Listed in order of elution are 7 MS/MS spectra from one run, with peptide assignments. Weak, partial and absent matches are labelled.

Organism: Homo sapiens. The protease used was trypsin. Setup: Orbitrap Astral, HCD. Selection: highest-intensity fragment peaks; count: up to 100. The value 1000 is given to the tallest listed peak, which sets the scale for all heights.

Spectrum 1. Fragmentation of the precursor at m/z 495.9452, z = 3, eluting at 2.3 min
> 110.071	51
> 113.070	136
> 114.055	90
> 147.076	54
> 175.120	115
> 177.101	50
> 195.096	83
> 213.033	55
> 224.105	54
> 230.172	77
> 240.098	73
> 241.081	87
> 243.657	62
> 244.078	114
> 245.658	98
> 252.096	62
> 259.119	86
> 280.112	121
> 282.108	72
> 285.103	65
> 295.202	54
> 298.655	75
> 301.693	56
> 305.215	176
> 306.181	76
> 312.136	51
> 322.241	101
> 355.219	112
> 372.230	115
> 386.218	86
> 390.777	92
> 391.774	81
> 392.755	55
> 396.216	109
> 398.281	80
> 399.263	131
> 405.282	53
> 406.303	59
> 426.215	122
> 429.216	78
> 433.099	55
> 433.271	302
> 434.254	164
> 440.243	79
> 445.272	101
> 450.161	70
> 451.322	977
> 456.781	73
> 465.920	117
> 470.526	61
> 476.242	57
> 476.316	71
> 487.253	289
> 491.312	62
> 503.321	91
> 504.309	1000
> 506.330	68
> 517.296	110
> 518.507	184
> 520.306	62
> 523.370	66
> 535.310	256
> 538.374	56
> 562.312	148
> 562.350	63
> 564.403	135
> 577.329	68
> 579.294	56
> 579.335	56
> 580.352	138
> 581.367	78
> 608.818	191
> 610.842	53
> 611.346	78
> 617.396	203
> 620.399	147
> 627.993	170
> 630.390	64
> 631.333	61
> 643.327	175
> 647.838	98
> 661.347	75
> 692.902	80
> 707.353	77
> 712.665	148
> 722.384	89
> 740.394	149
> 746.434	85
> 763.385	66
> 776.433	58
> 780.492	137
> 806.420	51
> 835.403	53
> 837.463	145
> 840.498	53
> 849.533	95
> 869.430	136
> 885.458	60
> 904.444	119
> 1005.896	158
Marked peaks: 305.215 cleaved tag | 306.181 y(2)++ | 405.282 a(1) | 426.215 y(4)-H2O++ | 433.271 b(1) | 451.322 y(1) | 476.316 a(2) | 504.309 b(2) | 611.346 y(2) | 617.396 b(3) | 722.384 y(3)-H2O | 740.394 y(3) | 746.434 b(4) | 869.430 y(4)
Rank 1: [+304.2071]-QAIEEC[+57.0215]K[+304.2071]
Conf.: favoured

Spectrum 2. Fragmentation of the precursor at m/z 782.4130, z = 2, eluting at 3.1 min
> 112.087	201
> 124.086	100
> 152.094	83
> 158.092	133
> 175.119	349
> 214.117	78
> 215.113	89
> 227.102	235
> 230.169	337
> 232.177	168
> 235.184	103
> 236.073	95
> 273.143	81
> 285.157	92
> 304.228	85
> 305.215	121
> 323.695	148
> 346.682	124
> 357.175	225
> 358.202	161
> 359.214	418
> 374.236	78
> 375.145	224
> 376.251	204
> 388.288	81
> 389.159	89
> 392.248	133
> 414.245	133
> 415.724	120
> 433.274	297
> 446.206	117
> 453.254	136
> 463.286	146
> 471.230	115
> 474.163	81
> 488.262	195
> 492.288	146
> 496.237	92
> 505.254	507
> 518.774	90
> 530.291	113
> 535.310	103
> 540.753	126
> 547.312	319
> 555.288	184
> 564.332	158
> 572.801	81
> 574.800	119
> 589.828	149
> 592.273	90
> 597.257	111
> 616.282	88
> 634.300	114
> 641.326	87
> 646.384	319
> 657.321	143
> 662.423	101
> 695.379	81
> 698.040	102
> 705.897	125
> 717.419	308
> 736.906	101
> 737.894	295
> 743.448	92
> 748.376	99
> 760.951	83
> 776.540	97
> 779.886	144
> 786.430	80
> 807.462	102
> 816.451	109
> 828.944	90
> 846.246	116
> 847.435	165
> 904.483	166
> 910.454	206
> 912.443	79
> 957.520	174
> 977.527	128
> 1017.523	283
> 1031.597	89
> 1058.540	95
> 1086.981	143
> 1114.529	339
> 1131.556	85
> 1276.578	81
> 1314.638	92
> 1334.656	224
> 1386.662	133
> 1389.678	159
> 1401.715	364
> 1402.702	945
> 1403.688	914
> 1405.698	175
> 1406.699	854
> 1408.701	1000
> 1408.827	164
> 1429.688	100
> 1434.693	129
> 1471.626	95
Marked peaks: 112.087 imm. R-NH3 | 158.092 y(1)-NH3 | 175.119 y(1) | 215.113 y(2)-NH3 | 305.215 cleaved tag | 375.145 y(3)-NH3 | 433.274 b(1) | 505.254 y(4) | 530.291 b(2)-NH3 | 547.312 b(2) | 616.282 y(5)-H2O | 634.300 y(5) | 646.384 b(3) | 717.419 b(4) | 1017.523 y(9) | 1114.529 y(10)-NH3 | 1131.556 y(10)
Rank 1: [+304.2071]-QNVAVNELC[+57.0215]GR
Conf.: favoured

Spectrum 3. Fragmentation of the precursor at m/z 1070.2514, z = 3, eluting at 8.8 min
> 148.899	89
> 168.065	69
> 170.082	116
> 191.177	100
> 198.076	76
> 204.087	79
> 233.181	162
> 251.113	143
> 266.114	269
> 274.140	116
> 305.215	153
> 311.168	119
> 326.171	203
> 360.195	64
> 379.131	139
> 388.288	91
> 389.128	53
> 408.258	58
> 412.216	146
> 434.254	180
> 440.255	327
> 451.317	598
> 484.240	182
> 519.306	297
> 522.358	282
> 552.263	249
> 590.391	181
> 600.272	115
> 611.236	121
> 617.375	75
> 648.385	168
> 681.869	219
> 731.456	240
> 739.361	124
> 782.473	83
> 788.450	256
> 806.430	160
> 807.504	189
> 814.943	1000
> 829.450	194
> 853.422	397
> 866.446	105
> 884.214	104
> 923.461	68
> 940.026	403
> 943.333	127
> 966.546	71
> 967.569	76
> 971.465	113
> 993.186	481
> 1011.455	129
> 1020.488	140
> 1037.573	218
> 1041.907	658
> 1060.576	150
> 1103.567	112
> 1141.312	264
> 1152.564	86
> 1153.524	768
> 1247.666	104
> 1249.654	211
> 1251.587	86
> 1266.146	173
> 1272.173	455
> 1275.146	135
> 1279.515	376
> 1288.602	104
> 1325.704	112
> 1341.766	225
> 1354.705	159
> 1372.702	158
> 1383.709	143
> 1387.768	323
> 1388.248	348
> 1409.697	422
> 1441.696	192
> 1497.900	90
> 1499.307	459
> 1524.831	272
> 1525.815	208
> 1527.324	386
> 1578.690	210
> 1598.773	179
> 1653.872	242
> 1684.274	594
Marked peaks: 305.215 cleaved tag | 434.254 b(1) | 451.317 y(1) | 648.385 b(3) | 1266.146 b(16)++ | 1272.173 y(16)-H2O++ | 1388.248 y(18)++ | 1598.773 b(11)
Rank 1: [+304.2071]-ELTYQNTDLSEIK[+304.2071]EEEQVK[+304.2071]
Conf.: outside chance

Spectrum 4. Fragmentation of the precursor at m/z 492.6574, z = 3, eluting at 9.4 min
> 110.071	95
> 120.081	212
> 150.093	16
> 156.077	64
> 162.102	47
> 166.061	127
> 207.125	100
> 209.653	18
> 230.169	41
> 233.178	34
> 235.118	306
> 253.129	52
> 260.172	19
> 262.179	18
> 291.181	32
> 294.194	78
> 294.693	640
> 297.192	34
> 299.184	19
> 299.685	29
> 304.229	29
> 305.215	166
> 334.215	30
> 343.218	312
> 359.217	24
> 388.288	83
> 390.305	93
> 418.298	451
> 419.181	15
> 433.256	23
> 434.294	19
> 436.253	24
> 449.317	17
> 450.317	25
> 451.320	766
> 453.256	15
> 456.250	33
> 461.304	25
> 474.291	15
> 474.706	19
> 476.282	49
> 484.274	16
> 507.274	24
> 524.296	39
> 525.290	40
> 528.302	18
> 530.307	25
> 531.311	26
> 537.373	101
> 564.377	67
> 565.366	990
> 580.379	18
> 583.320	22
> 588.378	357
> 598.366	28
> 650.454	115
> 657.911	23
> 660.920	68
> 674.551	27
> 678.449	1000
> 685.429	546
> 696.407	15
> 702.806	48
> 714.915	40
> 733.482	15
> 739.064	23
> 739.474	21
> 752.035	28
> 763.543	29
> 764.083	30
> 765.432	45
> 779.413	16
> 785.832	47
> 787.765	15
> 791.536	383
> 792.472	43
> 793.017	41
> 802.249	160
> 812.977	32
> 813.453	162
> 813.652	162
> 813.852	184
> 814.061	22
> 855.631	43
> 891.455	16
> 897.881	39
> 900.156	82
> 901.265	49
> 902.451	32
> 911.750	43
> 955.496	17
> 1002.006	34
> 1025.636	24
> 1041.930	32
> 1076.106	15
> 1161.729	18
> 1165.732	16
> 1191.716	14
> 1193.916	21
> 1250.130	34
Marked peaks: 110.071 imm. H | 120.081 imm. F | 207.125 PH-CO internal | 235.118 PH internal | 294.693 y(2)++ | 305.215 cleaved tag | 343.218 y(3)++ | 390.305 a(1) | 418.298 b(1) | 434.294 y(1)-NH3 | 451.320 y(1) | 537.373 a(2) | 565.366 b(2) | 588.378 y(2) | 650.454 a(3) | 678.449 b(3) | 685.429 y(3) | 763.543 a(4) | 791.536 b(4) | 1025.636 b(6)
Rank 1: [+304.2071]-LFLLPHK[+304.2071]
Conf.: favoured

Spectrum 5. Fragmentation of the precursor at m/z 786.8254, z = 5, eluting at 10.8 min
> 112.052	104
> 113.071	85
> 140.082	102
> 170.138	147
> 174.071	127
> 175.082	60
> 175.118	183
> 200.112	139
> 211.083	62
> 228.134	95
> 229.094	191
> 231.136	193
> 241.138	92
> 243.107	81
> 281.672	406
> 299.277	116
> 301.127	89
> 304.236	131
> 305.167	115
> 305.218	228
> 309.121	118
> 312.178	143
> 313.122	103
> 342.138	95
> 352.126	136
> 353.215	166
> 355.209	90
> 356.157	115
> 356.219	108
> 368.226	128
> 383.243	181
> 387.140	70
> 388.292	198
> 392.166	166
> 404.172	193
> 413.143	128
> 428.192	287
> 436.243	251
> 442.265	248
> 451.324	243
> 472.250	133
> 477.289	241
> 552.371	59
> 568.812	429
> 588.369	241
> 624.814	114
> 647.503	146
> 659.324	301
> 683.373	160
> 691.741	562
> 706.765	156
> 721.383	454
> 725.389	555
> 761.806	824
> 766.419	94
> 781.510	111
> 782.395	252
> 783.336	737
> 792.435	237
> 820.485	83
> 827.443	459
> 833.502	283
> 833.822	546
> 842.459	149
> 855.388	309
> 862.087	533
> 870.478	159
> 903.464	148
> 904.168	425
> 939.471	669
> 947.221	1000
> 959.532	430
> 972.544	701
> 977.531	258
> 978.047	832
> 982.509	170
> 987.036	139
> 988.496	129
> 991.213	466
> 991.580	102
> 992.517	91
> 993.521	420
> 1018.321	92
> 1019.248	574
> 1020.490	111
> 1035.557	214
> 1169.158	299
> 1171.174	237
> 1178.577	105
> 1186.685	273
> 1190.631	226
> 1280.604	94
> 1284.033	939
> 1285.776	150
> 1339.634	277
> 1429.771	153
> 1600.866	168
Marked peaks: none made
Rank 1: no peptide assigned

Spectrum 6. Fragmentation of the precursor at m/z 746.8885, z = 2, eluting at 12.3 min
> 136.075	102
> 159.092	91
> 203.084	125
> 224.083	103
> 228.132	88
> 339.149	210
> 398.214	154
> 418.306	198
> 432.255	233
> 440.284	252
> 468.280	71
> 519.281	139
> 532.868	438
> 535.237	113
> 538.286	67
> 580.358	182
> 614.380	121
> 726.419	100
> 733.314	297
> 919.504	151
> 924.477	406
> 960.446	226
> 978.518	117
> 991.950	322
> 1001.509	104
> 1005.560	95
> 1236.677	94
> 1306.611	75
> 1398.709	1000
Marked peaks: none made
Rank 1: not identified

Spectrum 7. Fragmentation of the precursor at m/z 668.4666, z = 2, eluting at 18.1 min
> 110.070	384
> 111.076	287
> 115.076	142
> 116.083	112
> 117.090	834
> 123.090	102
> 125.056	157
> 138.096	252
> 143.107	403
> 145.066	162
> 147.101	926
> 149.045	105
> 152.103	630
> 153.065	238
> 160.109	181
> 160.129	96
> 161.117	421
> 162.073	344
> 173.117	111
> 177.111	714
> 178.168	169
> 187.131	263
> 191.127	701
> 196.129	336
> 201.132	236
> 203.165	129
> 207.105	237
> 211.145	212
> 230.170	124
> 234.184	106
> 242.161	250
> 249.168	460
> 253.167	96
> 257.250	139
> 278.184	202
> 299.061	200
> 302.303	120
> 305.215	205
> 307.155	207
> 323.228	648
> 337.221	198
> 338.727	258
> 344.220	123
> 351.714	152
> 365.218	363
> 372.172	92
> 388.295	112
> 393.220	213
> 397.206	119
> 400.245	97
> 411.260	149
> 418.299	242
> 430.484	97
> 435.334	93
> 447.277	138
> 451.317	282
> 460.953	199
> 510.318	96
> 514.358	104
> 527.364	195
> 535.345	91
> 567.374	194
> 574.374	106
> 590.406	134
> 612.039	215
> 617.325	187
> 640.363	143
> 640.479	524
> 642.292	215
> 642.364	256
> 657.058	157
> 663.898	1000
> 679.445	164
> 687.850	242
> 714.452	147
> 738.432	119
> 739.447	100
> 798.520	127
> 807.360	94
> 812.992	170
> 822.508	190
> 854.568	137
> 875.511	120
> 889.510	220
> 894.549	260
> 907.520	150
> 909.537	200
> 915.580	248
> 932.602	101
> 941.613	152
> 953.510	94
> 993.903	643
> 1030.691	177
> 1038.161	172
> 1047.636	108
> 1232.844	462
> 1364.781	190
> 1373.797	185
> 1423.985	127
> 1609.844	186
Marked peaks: none made
Rank 1: no reliable match